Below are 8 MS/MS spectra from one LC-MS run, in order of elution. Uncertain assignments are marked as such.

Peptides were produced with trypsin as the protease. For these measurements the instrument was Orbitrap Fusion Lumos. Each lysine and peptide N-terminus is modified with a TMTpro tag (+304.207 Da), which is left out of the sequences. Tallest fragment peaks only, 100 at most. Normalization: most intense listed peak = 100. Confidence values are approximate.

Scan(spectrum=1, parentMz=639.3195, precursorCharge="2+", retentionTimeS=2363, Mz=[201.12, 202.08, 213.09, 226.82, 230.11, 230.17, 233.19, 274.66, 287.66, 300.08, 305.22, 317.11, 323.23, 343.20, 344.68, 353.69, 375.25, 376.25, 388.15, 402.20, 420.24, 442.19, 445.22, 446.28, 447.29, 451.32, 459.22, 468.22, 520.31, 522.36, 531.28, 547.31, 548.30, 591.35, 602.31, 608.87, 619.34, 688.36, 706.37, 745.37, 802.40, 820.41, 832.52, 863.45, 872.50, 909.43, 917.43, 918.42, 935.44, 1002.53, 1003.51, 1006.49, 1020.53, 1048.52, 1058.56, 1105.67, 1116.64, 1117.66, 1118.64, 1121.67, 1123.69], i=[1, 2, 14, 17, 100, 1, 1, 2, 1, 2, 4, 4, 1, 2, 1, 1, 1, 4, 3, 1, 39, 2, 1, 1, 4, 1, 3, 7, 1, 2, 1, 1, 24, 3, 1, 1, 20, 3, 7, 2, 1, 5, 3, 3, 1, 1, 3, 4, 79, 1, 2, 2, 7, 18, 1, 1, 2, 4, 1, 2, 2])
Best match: N(deam)QASNDLPN, probability 95%
Peaks accounted for:
  230.11 y2+
  935.44 b6+
  420.24 b1+
  548.30 b2+
  619.34 b3+
  1048.52 b7+
  213.09 y2-NH3+
  1020.53 a7+
  706.37 b4+
  820.41 b5+
  317.11 internal-SND
  918.42 b6-NH3+
  305.22 intact tag
  917.43 b6-H2O+
  388.15 internal-ASND
  688.36 b4-H2O+
  591.35 a3+
  202.08 internal-SN
  343.20 y3+
  802.40 b5-H2O+
  602.31 b3-NH3+
  531.28 b2-NH3+
  520.31 a2+

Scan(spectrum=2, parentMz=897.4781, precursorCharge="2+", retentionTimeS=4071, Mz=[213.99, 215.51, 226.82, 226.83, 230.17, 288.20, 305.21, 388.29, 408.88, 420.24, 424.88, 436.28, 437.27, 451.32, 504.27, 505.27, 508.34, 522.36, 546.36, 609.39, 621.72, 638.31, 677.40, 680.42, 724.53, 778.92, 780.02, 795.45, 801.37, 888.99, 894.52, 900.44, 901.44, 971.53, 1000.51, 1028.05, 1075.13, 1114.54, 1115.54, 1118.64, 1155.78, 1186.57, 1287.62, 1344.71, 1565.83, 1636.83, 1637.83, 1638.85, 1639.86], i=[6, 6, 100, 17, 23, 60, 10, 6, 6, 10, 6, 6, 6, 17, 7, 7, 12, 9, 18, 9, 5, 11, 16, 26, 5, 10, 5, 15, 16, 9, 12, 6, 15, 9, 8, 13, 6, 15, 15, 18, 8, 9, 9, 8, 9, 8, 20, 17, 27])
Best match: DW(diox)YVVDATGK, probability 90%
Peaks accounted for:
  680.42 y4+
  451.32 y1+
  801.37 b3+
  1115.54 b6+ 13C
  795.45 y5+
  1114.54 b6+
  508.34 y2+
  894.52 y6+
  638.31 b2+
  420.24 b1+
  305.21 intact tag
  609.39 y3+
  900.44 b4+

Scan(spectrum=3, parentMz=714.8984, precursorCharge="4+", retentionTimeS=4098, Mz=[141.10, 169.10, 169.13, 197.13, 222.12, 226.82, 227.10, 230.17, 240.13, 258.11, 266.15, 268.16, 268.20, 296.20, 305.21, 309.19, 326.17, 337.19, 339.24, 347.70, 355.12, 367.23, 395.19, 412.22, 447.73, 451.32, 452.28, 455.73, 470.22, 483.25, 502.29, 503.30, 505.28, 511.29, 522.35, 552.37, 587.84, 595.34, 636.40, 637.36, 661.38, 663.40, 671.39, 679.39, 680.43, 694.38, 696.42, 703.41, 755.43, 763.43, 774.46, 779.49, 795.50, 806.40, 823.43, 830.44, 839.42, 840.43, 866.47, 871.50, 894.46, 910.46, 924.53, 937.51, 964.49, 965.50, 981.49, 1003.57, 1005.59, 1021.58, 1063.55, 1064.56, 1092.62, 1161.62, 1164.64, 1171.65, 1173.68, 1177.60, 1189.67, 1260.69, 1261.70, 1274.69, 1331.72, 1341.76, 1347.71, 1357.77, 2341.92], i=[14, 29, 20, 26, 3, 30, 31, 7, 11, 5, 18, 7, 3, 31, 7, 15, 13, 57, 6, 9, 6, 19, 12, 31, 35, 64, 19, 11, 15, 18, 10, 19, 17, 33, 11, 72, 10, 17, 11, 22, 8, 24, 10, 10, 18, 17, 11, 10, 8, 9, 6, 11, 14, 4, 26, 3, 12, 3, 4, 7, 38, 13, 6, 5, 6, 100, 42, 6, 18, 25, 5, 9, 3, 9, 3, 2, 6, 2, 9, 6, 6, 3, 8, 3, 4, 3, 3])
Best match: FGQGEAAPVVAPAPAPAP(ox)EVQTK, probability 35%
Peaks accounted for:
  965.50 b7+
  552.37 y2+
  451.32 y1+
  337.19 internal-APAP
  894.46 b6+
  511.29 y6++
  296.20 internal-PVV
  169.10 internal-AP
  823.43 b5+
  197.13 internal-PV
  1021.58 y6+
  663.40 y3-NH3+
  637.36 b3+
  169.13 internal-PV-CO
  367.23 internal-APVV
  452.28 b1+
  266.15 internal-PAP
  680.43 y3+
  595.34 y8++
  694.38 b4+
  505.28 internal-PAPAPA
  470.22 internal-P(ox)EVQ
  141.10 internal-AP-CO
  779.49 y4+
  240.13 internal-AAP
  502.29 y6-H2O++
  679.39 y10++
  1161.62 b9+
  1189.67 y8+
  763.43 y12++
  1331.72 b11+
  305.21 intact tag
  268.16 internal-APV
  1003.57 y6-H2O+
  1261.70 b10+ 13C
  1260.69 b10+
  937.51 a7+
  258.11 internal-GEA
  866.47 a6+
  806.40 b5-NH3+
  1092.62 y7+
  1357.77 y10+
  1171.65 y8-H2O+

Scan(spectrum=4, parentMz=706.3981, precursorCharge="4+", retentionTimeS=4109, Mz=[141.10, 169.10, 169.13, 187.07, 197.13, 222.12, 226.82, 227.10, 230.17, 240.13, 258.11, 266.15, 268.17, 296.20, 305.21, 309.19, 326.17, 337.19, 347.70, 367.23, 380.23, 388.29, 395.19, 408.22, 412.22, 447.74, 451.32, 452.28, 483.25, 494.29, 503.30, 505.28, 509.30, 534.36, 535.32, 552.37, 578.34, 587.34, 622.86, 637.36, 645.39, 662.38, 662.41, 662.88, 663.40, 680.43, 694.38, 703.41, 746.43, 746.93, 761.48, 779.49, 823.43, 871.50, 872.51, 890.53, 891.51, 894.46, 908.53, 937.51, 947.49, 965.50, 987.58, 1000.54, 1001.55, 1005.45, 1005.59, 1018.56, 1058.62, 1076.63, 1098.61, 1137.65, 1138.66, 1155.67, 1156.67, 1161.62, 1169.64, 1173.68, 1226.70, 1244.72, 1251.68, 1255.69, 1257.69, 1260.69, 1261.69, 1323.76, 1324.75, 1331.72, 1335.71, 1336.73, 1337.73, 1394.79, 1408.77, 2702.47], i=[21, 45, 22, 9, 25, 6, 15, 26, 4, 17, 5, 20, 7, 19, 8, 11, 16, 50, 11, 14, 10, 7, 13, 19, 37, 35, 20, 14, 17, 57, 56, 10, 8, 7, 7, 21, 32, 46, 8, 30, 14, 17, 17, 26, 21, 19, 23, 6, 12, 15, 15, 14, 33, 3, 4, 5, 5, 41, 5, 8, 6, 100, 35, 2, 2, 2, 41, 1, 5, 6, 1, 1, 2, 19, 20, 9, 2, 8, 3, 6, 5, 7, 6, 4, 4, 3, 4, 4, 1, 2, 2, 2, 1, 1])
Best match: none found

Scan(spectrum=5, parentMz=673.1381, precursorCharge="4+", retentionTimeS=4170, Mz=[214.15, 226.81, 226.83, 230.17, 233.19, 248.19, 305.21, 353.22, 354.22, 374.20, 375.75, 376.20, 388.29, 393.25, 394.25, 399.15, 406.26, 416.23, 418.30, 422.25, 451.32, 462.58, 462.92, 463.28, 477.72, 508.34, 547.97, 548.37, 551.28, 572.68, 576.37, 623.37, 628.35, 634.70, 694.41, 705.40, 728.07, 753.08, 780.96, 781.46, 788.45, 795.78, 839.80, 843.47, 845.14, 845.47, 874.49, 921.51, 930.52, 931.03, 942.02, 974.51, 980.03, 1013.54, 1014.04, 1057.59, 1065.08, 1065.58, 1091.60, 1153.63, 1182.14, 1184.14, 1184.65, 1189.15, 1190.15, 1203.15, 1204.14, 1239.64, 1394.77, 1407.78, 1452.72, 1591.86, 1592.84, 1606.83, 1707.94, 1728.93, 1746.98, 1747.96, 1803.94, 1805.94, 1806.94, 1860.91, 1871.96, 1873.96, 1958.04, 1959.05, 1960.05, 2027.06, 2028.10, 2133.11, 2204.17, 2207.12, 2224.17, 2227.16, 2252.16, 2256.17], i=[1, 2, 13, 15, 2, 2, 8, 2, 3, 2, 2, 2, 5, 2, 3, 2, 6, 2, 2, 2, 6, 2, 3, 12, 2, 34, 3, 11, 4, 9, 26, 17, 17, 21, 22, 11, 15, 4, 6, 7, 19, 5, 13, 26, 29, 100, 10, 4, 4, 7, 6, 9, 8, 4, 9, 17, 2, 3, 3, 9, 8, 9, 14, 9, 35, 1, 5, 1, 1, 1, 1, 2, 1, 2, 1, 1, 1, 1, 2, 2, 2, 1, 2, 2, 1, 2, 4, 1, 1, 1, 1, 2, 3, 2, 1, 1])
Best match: no reliable match

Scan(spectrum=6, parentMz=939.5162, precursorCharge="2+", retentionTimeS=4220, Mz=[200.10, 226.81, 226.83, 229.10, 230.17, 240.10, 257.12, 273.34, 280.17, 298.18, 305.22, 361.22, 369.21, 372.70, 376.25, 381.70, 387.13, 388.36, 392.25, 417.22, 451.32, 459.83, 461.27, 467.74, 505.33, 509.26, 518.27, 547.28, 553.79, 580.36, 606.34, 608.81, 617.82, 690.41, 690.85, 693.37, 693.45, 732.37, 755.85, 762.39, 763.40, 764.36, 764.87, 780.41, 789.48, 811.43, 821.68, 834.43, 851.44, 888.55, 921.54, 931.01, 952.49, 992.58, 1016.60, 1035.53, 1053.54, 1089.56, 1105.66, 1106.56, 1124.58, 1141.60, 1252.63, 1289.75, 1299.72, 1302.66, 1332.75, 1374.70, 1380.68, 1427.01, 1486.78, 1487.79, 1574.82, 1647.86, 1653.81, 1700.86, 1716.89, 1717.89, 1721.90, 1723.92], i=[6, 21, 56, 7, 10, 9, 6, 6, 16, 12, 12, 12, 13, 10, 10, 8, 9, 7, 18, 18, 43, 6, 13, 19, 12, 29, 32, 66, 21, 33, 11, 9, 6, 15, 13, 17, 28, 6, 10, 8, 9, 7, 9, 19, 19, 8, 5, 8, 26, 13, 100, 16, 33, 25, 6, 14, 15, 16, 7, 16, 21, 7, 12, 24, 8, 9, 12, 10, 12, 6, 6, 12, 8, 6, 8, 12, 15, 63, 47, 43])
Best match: SLANVVQLSN(deam)GESVR, probability 98%
Peaks accounted for:
  547.28 y5+
  789.48 b5+
  392.25 b1+
  1089.56 y10+
  931.01 precursor-NH3++
  690.41 b4+
  888.55 b6+
  505.33 b2+
  361.22 y3+
  305.22 intact tag
  1302.66 y12+
  1486.78 y14+
  1016.60 b7+

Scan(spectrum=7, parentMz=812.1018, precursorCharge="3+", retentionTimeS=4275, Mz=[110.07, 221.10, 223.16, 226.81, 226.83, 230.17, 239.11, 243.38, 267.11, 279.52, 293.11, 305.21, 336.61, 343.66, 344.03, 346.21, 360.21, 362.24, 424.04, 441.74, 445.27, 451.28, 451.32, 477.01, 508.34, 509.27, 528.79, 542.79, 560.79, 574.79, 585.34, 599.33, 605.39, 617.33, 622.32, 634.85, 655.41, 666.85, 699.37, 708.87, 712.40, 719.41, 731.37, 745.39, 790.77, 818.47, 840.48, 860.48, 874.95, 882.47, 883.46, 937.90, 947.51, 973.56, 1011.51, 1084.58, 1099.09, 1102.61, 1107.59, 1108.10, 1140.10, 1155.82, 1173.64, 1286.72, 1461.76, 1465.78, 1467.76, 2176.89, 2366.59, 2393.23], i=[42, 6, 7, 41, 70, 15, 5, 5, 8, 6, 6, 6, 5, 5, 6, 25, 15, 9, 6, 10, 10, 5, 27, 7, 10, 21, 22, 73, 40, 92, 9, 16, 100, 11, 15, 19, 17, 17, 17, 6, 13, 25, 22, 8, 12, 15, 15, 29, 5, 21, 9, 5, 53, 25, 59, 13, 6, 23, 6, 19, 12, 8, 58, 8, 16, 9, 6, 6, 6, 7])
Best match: GM(ox)PLYEHIAELN(-nh3)GTPGK, probability 70%
Peaks accounted for:
  605.39 y3+
  574.79 b7++
  1011.51 b6+
  1173.64 y9+
  947.51 b6-CH4SO+
  110.07 immonium H
  860.48 y6+
  451.32 y1+
  719.41 b4+
  973.56 y7+
  1102.61 y8+
  731.37 b10++
  509.27 b2+
  882.47 b5+
  666.85 b9++
  655.41 b4-CH4SO+
  818.47 b5-CH4SO+
  712.40 y11++
  790.77 precursor-CH4SO+++
  445.27 b2-CH4SO+
  508.34 y2+
  362.24 b1+
  267.11 internal-EH
  1286.72 y10+
  305.21 intact tag
  293.11 internal-YE
  239.11 internal-EH-CO

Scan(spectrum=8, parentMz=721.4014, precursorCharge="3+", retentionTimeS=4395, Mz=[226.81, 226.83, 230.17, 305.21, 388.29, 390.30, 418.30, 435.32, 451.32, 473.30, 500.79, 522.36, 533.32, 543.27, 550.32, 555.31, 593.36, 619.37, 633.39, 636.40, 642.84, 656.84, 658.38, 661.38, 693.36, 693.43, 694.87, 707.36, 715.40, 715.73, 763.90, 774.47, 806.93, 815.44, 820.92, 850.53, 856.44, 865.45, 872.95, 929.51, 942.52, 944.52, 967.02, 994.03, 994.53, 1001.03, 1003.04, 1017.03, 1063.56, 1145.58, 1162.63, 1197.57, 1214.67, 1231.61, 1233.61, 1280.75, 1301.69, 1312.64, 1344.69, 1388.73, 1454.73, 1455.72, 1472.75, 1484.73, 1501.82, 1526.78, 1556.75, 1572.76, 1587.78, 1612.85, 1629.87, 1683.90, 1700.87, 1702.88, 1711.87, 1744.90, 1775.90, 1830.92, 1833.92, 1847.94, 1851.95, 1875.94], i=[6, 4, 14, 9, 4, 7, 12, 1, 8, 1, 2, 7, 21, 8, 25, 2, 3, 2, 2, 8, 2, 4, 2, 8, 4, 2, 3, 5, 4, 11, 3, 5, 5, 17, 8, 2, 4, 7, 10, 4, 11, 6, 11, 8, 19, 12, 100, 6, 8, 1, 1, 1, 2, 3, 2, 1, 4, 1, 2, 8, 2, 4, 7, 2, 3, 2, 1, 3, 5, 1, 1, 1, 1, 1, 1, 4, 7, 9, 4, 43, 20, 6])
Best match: none found